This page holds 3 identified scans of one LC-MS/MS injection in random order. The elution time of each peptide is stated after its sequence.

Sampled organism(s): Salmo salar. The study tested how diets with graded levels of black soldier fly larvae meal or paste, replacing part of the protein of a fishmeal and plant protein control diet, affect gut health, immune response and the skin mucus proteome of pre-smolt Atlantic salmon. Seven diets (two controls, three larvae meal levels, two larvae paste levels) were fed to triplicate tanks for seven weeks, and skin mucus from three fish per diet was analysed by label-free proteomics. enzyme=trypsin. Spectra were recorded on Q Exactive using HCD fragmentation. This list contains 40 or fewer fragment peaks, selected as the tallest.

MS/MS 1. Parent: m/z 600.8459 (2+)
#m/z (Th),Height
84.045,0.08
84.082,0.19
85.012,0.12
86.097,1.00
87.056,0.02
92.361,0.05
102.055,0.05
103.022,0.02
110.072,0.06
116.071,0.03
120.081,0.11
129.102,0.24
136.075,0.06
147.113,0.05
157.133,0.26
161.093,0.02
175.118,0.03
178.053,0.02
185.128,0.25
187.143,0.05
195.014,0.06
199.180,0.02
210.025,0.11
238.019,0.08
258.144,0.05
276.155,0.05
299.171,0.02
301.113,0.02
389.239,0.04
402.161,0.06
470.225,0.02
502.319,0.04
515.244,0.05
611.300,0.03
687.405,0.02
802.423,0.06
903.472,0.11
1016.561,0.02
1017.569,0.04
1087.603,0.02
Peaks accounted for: 147.113: y1, 276.155: y2, 389.239: y3, 502.319: y4, 687.405: y6, 802.423: y7, 903.472: y8, 1016.561: y9, 1087.603: y10, 185.128: b2, 129.102: y1-H2O, 258.144: y2-H2O, 611.300: b6-NH3, 157.133: a2, 299.171: internal NAL, 301.113: internal DNA, 402.161: internal TDNA, 84.045: imm. E-H2O, 84.082: imm. K-NH3, 86.097: imm. L/I, 87.056: imm. N, 102.055: imm. E
Likeliest peptide: IALTDNALIEK (99%)
tR = 36.0 min

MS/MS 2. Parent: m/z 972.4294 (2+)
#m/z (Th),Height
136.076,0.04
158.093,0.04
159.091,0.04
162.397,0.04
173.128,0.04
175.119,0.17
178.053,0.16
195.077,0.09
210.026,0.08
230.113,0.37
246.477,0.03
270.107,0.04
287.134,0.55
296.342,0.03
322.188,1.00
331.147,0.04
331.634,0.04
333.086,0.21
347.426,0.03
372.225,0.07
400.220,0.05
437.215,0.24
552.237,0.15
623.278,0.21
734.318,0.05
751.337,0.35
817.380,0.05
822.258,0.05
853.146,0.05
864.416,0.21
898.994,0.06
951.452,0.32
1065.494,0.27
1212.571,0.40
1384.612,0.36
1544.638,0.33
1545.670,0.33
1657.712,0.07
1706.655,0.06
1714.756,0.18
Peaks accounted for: 175.119: y1, 322.188: y2, 437.215: y3, 552.237: y4, 623.278: y5, 751.337: y6, 864.416: y7, 951.452: y8, 1065.494: y9, 1212.571: y10, 1384.612: y12, 1544.638: y13, 1657.712: y14, 1714.756: y15, 230.113: b2, 287.134: b3, 400.220: b4, 158.093: y1-NH3, 734.318: y6-NH3, 270.107: b3-NH3, 372.225: a4, 333.086: internal C(cam)GD
Likeliest peptide: TQGLC(cam)GDFNSIQADDFR (99%)
tR = 42.5 min

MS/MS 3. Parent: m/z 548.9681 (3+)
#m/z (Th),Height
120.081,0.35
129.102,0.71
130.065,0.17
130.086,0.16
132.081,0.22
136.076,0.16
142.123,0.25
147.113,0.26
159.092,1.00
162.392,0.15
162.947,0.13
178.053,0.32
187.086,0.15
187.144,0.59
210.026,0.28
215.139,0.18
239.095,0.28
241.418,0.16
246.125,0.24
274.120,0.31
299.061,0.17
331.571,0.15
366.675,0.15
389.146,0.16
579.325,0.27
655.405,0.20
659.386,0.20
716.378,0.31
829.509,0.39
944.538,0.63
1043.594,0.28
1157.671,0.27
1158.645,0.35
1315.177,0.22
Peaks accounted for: 147.113: y1, 659.386: y5, 829.509: y7, 944.538: y8, 1043.594: y9, 579.325: y10++, 215.139: b2, 129.102: y1-H2O, 130.086: y1-NH3, 187.144: a2, 246.125: internal SW-CO, 274.120: internal SW, 159.092: imm. W
Likeliest peptide: ITSWNVDGLRAWVK (99%)
tR = 44.6 min